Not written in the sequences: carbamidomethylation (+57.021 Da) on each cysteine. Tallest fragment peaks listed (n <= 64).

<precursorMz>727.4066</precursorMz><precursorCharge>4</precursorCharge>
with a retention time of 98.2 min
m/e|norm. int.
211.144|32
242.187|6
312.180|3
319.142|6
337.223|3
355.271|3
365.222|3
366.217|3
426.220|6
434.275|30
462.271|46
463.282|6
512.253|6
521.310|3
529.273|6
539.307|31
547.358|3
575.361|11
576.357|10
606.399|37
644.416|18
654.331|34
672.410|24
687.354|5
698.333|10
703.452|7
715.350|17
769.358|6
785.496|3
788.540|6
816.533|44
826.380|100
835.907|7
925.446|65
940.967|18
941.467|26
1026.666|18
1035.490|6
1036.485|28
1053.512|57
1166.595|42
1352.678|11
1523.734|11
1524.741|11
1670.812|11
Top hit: LKLPPGPIPIPIFGNWLQVGDDLNHR
Posterior probability: 99%
Molecular formula: C137H212N36O34
Share of listed intensity explained: 83%
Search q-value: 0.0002
Observed mass: 2905.597 Da
Residues the ladder does not order: L1-K2, P4-G6, P9-I10, P11-I12, G14-N15, H25-R26
What each peak is:
211.144 → int LP
242.187 → b2
312.180 → y2
319.142 → int FGN
355.271 → b3
365.222 → int LPPG
426.220 → y3
462.271 → int PPGPI
539.307 → y4
575.361 → int PGPIPI
606.399 → b6
654.331 → y5
703.452 → b7
769.358 → y6
788.540 → a8
816.533 → b8
826.380 → y7
835.907 → y14(2+)
925.446 → y8
940.967 → y16(2+)
941.467 → y16(2+) 13C
1026.666 → b10
1035.490 → y9-18
1036.485 → y9-17
1053.512 → y9
1166.595 → y10
1352.678 → y11
1523.734 → y13
1524.741 → y13 13C
1670.812 → y14

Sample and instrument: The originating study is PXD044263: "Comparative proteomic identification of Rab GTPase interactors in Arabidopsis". Biological source: Arabidopsis thaliana. Sample conditions: strain: Col-0; material: roots; treatment: naphthyl acetic acid; dose: 5 µM; time: 3 days after treatment (17 days growth); medium: 0.3x Murashige and Skoog, 1% sucrose, liquid; extract: anti-GFP co-immunoprecipitation of crosslinked microsomes. Protein cleavage by trypsin. Mass spectrometer: Q Exactive.